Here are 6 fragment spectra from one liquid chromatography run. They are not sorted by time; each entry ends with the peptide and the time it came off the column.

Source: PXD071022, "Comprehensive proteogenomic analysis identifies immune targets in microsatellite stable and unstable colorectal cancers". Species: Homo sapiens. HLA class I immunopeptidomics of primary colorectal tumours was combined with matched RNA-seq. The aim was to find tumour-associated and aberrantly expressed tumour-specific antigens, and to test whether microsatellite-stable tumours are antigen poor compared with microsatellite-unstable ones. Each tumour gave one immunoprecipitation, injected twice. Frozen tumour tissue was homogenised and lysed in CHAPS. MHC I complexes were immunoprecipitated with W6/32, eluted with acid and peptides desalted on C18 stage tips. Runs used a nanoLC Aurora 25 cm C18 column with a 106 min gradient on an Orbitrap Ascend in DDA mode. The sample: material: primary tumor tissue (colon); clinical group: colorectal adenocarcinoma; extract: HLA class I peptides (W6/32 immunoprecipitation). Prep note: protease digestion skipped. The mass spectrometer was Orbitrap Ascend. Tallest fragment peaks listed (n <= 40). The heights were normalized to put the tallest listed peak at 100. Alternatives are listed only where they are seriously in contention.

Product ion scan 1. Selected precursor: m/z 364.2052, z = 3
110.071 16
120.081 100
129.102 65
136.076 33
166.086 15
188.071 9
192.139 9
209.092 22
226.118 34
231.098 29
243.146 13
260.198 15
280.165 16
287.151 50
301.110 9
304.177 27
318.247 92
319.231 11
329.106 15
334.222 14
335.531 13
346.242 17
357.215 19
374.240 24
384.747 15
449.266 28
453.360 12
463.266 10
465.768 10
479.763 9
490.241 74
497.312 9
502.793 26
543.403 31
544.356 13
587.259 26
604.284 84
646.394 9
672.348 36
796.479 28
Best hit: FRADNLNKL
P(correct): 0.99
Labelled peaks:
110.071 16 unassigned
120.081 100 immonium F
129.102 65 unassigned
136.076 33 unassigned
166.086 15 unassigned
188.071 9 unassigned
192.139 9 unassigned
209.092 22 unassigned
226.118 34 unassigned
231.098 29 unassigned
243.146 13 unassigned
260.198 15 y_2
280.165 16 unassigned
287.151 50 b_2-NH3
301.110 9 unassigned
304.177 27 b_2
318.247 92 unassigned
319.231 11 unassigned
329.106 15 unassigned
334.222 14 unassigned
335.531 13 unassigned
346.242 17 unassigned
357.215 19 y_3-NH3
374.240 24 y_3
384.747 15 unassigned
449.266 28 unassigned
453.360 12 unassigned
463.266 10 y_8-H2O++
465.768 10 unassigned
479.763 9 unassigned
490.241 74 b_4
497.312 9 unassigned
502.793 26 unassigned
543.403 31 unassigned
544.356 13 unassigned
587.259 26 b_5-NH3
604.284 84 b_5
646.394 9 unassigned
672.348 36 unassigned
796.479 28 unassigned
Retention time: 50.8 min

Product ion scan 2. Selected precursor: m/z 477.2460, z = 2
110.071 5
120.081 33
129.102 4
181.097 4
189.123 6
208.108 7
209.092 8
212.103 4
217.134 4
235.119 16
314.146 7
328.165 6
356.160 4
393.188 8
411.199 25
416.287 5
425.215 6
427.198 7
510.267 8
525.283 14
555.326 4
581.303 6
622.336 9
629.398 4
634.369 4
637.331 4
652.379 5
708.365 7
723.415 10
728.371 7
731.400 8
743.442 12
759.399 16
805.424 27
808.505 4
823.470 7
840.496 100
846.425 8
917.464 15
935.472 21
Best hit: QPFAVPHSA
P(correct): 0.99
Labelled peaks:
110.071 5 immonium H
120.081 33 immonium F
129.102 4 unassigned
181.097 4 unassigned
189.123 6 unassigned
208.108 7 b_2-H2O
209.092 8 b_2-NH3
212.103 4 unassigned
217.134 4 unassigned
235.119 16 unassigned
314.146 7 y_3
328.165 6 unassigned
356.160 4 b_3-NH3
393.188 8 y_4-H2O
411.199 25 y_4
416.287 5 unassigned
425.215 6 unassigned
427.198 7 b_4-NH3
510.267 8 y_5
525.283 14 b_5-H2O
555.326 4 unassigned
581.303 6 y_6
622.336 9 b_6-H2O
629.398 4 unassigned
634.369 4 unassigned
637.331 4 unassigned
652.379 5 unassigned
708.365 7 unassigned
723.415 10 unassigned
728.371 7 y_7
731.400 8 unassigned
743.442 12 unassigned
759.399 16 b_7-H2O
805.424 27 unassigned
808.505 4 unassigned
823.470 7 unassigned
840.496 100 unassigned
846.425 8 b_8-H2O
917.464 15 unassigned
935.472 21 unassigned
Likely co-fragmented peptide: IPNNVKVAV, 2+, precursor 477.29. Ions: y_2 189.123, y_4 416.287, y_6 629.398, y_7 743.442, y_8 840.496
Retention time: 51.0 min

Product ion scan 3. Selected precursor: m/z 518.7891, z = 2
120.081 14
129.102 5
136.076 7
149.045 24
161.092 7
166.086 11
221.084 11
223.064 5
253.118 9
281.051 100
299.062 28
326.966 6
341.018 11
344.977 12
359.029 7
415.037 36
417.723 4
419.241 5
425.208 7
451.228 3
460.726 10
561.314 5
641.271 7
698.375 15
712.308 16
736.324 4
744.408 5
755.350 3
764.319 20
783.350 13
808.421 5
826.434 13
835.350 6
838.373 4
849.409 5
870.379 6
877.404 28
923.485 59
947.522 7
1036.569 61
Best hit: LPQHRFPAA
P(correct): 0.99
Labelled peaks:
120.081 14 immonium F
129.102 5 unassigned
136.076 7 unassigned
149.045 24 unassigned
161.092 7 y_2
166.086 11 unassigned
221.084 11 unassigned
223.064 5 unassigned
253.118 9 unassigned
281.051 100 unassigned
299.062 28 unassigned
326.966 6 unassigned
341.018 11 unassigned
344.977 12 unassigned
359.029 7 unassigned
415.037 36 unassigned
417.723 4 unassigned
419.241 5 unassigned
425.208 7 unassigned
451.228 3 unassigned
460.726 10 unassigned
561.314 5 y_5
641.271 7 unassigned
698.375 15 y_6
712.308 16 unassigned
736.324 4 unassigned
744.408 5 unassigned
755.350 3 unassigned
764.319 20 unassigned
783.350 13 unassigned
808.421 5 unassigned
826.434 13 y_7
835.350 6 unassigned
838.373 4 unassigned
849.409 5 unassigned
870.379 6 unassigned
877.404 28 unassigned
923.485 59 y_8
947.522 7 b_8
1036.569 61 prec
Retention time: 37.8 min

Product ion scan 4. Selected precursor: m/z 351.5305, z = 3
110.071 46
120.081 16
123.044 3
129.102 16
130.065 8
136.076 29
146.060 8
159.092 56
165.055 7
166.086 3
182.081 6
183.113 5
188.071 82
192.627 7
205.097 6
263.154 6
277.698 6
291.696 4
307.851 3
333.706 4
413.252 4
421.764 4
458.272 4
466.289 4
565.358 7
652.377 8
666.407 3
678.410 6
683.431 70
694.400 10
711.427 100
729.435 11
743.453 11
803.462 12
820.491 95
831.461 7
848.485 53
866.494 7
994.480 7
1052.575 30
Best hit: RARVVEHW
P(correct): 0.99
Labelled peaks:
110.071 46 immonium H
120.081 16 unassigned
123.044 3 unassigned
129.102 16 unassigned
130.065 8 unassigned
136.076 29 unassigned
146.060 8 unassigned
159.092 56 immonium W
165.055 7 unassigned
166.086 3 unassigned
182.081 6 unassigned
183.113 5 unassigned
188.071 82 unassigned
192.627 7 b_3++
205.097 6 y_1
263.154 6 unassigned
277.698 6 unassigned
291.696 4 b_5++
307.851 3 unassigned
333.706 4 unassigned
413.252 4 unassigned
421.764 4 unassigned
458.272 4 unassigned
466.289 4 b_4-NH3
565.358 7 b_5-NH3
652.377 8 unassigned
666.407 3 unassigned
678.410 6 unassigned
683.431 70 a_6
694.400 10 b_6-NH3
711.427 100 b_6
729.435 11 unassigned
743.453 11 unassigned
803.462 12 unassigned
820.491 95 a_7
831.461 7 b_7-NH3
848.485 53 b_7
866.494 7 unassigned
994.480 7 unassigned
1052.575 30 prec
Retention time: 30.6 min

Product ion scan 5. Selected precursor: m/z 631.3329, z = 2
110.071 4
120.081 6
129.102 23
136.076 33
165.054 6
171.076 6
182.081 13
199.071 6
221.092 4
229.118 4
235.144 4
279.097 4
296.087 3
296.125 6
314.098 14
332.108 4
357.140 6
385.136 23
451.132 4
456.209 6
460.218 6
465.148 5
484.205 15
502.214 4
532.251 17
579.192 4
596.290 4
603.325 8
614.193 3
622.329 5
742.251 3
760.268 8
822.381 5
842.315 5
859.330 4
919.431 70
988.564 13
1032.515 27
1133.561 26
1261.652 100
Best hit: KTLPFSRSYY
P(correct): 0.99
Labelled peaks:
110.071 4 unassigned
120.081 6 immonium F
129.102 23 unassigned
136.076 33 immonium Y
165.054 6 unassigned
171.076 6 unassigned
182.081 13 y_1
199.071 6 unassigned
221.092 4 unassigned
229.118 4 unassigned
235.144 4 unassigned
279.097 4 unassigned
296.087 3 unassigned
296.125 6 unassigned
314.098 14 unassigned
332.108 4 unassigned
357.140 6 unassigned
385.136 23 unassigned
451.132 4 unassigned
456.209 6 unassigned
460.218 6 y_7++
465.148 5 unassigned
484.205 15 unassigned
502.214 4 unassigned
532.251 17 unassigned
579.192 4 unassigned
596.290 4 unassigned
603.325 8 unassigned
614.193 3 unassigned
622.329 5 prec-H2O++
742.251 3 unassigned
760.268 8 unassigned
822.381 5 y_6
842.315 5 unassigned
859.330 4 unassigned
919.431 70 y_7
988.564 13 unassigned
1032.515 27 y_8
1133.561 26 y_9
1261.652 100 prec
Retention time: 59.8 min

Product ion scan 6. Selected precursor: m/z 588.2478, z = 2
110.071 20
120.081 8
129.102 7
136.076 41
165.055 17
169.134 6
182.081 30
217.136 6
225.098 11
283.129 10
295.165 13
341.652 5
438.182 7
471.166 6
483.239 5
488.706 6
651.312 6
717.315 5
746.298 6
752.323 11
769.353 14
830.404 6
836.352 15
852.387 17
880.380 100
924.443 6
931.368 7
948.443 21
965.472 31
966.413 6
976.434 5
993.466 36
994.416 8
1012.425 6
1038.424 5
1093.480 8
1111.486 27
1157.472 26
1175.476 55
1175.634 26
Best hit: HSMDM(+15.99)KFTY
P(correct): 0.95
Not ruled out: HSM(+15.99)DMKFTY (prob. 0.05)
Labelled peaks under the best match:
110.071 20 immonium H
120.081 8 immonium F
129.102 7 unassigned
136.076 41 immonium Y
165.055 17 unassigned
169.134 6 unassigned
182.081 30 y_1
217.136 6 unassigned
225.098 11 b_2
283.129 10 y_2
295.165 13 unassigned
341.652 5 unassigned
438.182 7 b_7-H2O++
471.166 6 b_4
483.239 5 unassigned
488.706 6 b_8-H2O++
651.312 6 unassigned
717.315 5 unassigned
746.298 6 b_6
752.323 11 unassigned
769.353 14 unassigned
830.404 6 unassigned
836.352 15 unassigned
852.387 17 unassigned
880.380 100 unassigned
924.443 6 unassigned
931.368 7 unassigned
948.443 21 unassigned
965.472 31 unassigned
966.413 6 a_8
976.434 5 unassigned
993.466 36 unassigned
994.416 8 b_8
1012.425 6 unassigned
1038.424 5 y_8
1093.480 8 unassigned
1111.486 27 unassigned
1157.472 26 unassigned
1175.476 55 unassigned
1175.634 26 unassigned
Likely co-fragmented peptide: YSDRETQLY, 2+, precursor 587.77. Ions: y_2 295.165, b_6 752.323, b_7 880.380, y_7 924.443, b_8 993.466
Retention time: 45.1 min